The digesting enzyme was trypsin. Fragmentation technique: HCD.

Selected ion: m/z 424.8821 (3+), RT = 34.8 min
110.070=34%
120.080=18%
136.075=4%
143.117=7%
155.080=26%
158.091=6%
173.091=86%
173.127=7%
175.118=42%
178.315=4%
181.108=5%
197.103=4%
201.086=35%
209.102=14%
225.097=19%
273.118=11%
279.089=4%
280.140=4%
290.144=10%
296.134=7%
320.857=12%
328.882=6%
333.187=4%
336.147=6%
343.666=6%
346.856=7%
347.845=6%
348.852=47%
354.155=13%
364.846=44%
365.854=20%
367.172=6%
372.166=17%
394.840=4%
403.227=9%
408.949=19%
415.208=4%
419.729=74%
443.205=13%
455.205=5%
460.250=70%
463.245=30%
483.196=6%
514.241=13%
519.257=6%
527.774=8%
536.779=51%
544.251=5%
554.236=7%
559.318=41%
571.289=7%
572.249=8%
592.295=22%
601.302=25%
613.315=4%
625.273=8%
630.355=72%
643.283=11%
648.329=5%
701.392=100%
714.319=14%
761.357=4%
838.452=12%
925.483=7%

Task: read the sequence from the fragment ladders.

The precursor at m/z 424.8821, charge 3+, has a neutral mass of 1271.624 Da.

y series, C-terminal residue first, counted from water plus a proton (19.018):
y1 175.118: +156.100 = R
y2 290.144: +115.026 = D
y3 403.227: +113.083 = L/I
y4 460.250: +57.023 = G
y5 559.318: +99.068 = V
y6 630.355: +71.037 = A
y7 701.392: +71.037 = A
y8 838.452: +137.060 = H
y9 925.483: +87.031 = S
Gap from the last y ion to MH+: 347.15 = an unread stretch

Here is the b series, read from the N-terminus and starting from a proton (1.007):
b2 201.086: +200.079 = maybe A + E; order not shown
b(n) 572.249: +371.163 = an unread stretch
b(n) 643.283: +71.034 = A
b(n) 714.319: +71.036 = A

b 201.086 plus y 925.483 differs from the neutral mass plus two protons by 147.07 = F

So far the sequence reads [gap 200.079]FSHAAVGLDR, with masses in place of the unread parts. Each L may be isoleucine.

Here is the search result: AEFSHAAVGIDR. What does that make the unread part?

AE accounts for the 200.079 gap (calc. 200.080).
Peptide mass: 1271.626 Da (calculated).

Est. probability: 99%
Fragment matches: [(110.070, "H immonium"), (120.080, "F immonium"), (158.091, "y1-NH3"), (173.091, "a2"), (175.118, "y1"), (181.108, "int HA-CO"), (197.103, "int SH-CO"), (201.086, "b2"), (209.102, "int HA"), (225.097, "int SH"), (273.118, "y2-NH3"), (280.140, "int HAA"), (290.144, "y2"), (296.134, "int SHA"), (354.155, "int FSH-H2O"), (367.172, "int SHAA"), (372.166, "int FSH"), (403.227, "y3"), (419.729, "y8^2+"), (443.205, "int FSHA"), (460.250, "y4"), (463.245, "y9^2+"), (527.774, "y10-H2O^2+"), (536.779, "y10^2+"), (544.251, "a5"), (554.236, "b5-H2O"), (559.318, "y5"), (572.249, "b5"), (592.295, "y11-H2O^2+"), (601.302, "y11^2+"), (625.273, "b6-H2O"), (630.355, "y6"), (643.283, "b6"), (701.392, "y7"), (714.319, "b7"), (838.452, "y8"), (925.483, "y9")]